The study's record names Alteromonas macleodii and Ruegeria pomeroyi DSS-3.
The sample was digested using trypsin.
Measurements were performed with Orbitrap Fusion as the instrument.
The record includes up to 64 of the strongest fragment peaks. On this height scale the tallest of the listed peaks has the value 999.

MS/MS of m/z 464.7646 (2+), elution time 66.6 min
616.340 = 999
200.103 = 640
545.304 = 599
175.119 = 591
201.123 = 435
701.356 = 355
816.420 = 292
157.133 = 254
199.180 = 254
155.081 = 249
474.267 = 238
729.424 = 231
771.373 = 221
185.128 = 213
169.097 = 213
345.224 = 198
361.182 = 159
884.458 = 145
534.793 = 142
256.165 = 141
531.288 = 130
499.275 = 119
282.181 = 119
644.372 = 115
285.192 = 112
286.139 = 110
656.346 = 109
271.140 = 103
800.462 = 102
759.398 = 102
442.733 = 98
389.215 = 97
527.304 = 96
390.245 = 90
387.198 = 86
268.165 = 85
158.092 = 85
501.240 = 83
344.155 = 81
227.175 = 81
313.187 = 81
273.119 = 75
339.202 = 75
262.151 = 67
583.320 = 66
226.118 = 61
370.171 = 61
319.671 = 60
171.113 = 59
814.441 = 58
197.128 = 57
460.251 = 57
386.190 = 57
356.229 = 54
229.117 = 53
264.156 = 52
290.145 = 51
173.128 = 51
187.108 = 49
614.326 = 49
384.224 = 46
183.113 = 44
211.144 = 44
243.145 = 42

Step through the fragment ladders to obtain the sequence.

Precursor m/z 464.7646 at 2+ works out to 927.515 Da neutral mass.

y series (read from the C-terminus; start 19.018, water plus a proton):
y1 175.119: +156.101 = R
y2 290.145: +115.026 = D
y3 361.182: +71.037 = A
y4 474.267: +113.085 = L/I
y5 545.304: +71.037 = A
y6 616.340: +71.036 = A
y7 729.424: +113.084 = L/I
y8 800.462: +71.038 = A
What remains between the final y ion and the whole peptide (MH+)? 128.06 = possibly Q, or A + G

b ladder, starting at 1.007 for a proton, read from the N-terminus:
b 200.103: +199.096 = possibly A + Q
b 313.187: +113.084 = L/I
b 384.224: +71.037 = A

From these steps alone: [128.06]ALAALADR. Each L may be isoleucine.

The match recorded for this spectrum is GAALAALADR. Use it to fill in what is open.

GA weighs 128.059, for the gap of 128.06.
The peptide's calculated mass is 927.514 Da.

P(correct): 0.99
Identified fragments: 157.133 -> AL-CO internal, 158.092 -> y1-NH3, 175.119 -> y1, 185.128 -> AL internal, 200.103 -> b3, 256.165 -> AAL internal, 273.119 -> y2-NH3, 285.192 -> a4, 290.145 -> y2, 313.187 -> b4, 344.155 -> y3-NH3, 356.229 -> a5, 361.182 -> y3, 384.224 -> b5, 474.267 -> y4, 545.304 -> y5, 616.340 -> y6, 729.424 -> y7, 800.462 -> y8
Probably co-isolated: IGDLADGIR [z=2] - 171.113 -> b2, 286.139 -> b3, 345.224 -> y3, 460.251 -> y4, 531.288 -> y5, 644.372 -> y6, 759.398 -> y7, 816.420 -> y8